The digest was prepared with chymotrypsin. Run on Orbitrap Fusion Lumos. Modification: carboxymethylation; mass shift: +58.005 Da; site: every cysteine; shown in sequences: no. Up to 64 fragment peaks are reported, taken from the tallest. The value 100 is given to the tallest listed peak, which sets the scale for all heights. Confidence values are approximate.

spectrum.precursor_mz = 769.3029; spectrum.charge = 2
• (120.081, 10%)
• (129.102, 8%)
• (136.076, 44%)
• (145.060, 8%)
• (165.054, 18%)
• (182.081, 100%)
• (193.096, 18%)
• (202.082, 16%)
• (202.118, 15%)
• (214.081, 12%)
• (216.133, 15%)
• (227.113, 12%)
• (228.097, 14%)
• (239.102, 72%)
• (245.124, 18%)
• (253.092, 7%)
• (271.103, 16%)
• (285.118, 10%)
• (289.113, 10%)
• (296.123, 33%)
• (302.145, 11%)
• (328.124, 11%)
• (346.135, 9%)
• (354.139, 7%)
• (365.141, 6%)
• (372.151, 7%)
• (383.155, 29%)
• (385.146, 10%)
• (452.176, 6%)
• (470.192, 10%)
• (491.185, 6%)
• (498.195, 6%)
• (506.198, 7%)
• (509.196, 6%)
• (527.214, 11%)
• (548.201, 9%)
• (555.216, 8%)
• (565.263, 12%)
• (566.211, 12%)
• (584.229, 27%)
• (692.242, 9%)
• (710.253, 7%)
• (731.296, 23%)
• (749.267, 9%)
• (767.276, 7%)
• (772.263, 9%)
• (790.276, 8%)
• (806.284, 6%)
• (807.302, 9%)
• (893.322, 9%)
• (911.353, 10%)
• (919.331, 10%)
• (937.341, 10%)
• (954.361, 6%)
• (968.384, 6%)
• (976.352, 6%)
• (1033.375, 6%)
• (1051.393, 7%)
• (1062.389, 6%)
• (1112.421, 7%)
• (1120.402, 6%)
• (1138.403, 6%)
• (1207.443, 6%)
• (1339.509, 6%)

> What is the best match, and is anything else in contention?
SRGSSGGGCFGGSSGGY (99%)

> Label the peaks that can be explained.
Imm-F (120.081), Imm-Y (136.076), int(GS) (145.060), y1 (182.081), int(SGG) (202.082), b2-NH3 (227.113), y2 (239.102), int(GSSG) (289.113), y3 (296.123), y4-H2O (365.141), y4 (383.155), y5-H2O (452.176), y5 (470.192), b11 2+ (506.198), y6-H2O (509.196), y6 (527.214), y7 (584.229), y8 (731.296), b9-NH3 (790.276), b9 (807.302), b10-NH3 (937.341), b12-NH3 (1051.393)

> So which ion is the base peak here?
What appears at m/z 182.081 is y1, namely the last residue (Y), charge 1+.